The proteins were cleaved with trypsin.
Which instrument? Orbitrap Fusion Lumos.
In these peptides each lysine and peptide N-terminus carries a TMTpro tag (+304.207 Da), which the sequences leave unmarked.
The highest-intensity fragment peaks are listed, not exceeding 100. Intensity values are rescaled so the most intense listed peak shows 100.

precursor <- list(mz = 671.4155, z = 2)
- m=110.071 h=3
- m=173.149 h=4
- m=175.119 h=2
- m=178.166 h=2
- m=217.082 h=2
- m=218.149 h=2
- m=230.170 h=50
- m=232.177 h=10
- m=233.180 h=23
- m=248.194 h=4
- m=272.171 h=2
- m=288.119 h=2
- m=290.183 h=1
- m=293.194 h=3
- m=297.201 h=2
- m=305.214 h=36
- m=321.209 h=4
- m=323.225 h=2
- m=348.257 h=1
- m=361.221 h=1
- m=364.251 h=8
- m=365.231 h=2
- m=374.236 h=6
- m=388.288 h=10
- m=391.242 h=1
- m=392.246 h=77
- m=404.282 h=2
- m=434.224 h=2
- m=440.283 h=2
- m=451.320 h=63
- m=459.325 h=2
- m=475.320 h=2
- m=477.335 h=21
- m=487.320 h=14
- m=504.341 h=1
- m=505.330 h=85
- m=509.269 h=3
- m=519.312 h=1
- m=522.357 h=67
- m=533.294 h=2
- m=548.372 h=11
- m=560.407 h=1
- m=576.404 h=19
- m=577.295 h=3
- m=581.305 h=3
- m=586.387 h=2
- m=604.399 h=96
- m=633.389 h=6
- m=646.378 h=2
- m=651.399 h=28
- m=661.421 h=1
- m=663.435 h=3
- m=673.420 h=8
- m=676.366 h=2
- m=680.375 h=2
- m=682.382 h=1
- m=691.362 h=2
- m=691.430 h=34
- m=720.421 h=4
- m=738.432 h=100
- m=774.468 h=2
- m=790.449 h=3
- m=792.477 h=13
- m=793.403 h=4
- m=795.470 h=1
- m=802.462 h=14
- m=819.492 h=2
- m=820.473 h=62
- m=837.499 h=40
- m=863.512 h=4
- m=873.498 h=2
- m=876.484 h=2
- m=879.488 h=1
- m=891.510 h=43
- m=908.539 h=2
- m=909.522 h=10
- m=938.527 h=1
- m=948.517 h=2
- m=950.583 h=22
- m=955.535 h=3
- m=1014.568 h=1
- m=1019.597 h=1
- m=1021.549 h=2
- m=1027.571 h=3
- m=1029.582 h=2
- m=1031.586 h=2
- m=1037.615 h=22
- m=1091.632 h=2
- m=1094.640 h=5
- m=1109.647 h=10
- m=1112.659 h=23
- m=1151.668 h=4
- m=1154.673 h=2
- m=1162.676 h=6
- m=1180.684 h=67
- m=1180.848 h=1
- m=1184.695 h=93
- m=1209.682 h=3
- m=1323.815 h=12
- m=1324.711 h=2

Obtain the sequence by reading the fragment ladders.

Converting the precursor at m/z 671.4155 (2+) to neutral mass gives 1340.816 Da.

The y-ion series, read from the C-terminus, with a start of 19.018 (water plus a proton):
y1 451.320: +432.302 = K(+304.21)
y2 522.357: +71.037 = A
y3 651.399: +129.042 = E
y4 738.432: +87.033 = S
y5 837.499: +99.067 = V
y6 950.583: +113.084 = L/I
How far from the last y ion to MH+? 391.24 = S with the terminal +304.21

b series, read from the N-terminus, starting from a proton (1.007):
b1 392.246: +391.239 = S with the terminal +304.21
b2 505.330: +113.084 = L/I
b3 604.399: +99.069 = V
b4 691.430: +87.031 = S
b5 820.473: +129.043 = E
b6 891.510: +71.037 = A
Step from the final b ion to the whole peptide (MH+ - H2O): 432.30 = K(+304.21)

The matched peptide is SLVSEAK, calculated mass 1340.816 Da. The masses do not tell L from I, so that choice is not read from the ladders.

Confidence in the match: 0.99
Assignments: int(SE) at 217.08, int(SEA) at 288.12, whole tag at 305.21, a1 at 364.25, b1 at 392.25, y1 at 451.32, a2 at 477.34, b2-H2O at 487.32, b2 at 505.33, y2 at 522.36, a3 at 576.40, b3-H2O at 586.39, b3 at 604.40, y3-H2O at 633.39, y3 at 651.40, a4 at 663.44, b4-H2O at 673.42, b4 at 691.43, y4-H2O at 720.42, y4 at 738.43, a5 at 792.48, b5-H2O at 802.46, y5-H2O at 819.49, b5 at 820.47, y5 at 837.50, a6 at 863.51, b6-H2O at 873.50, b6 at 891.51, y6 at 950.58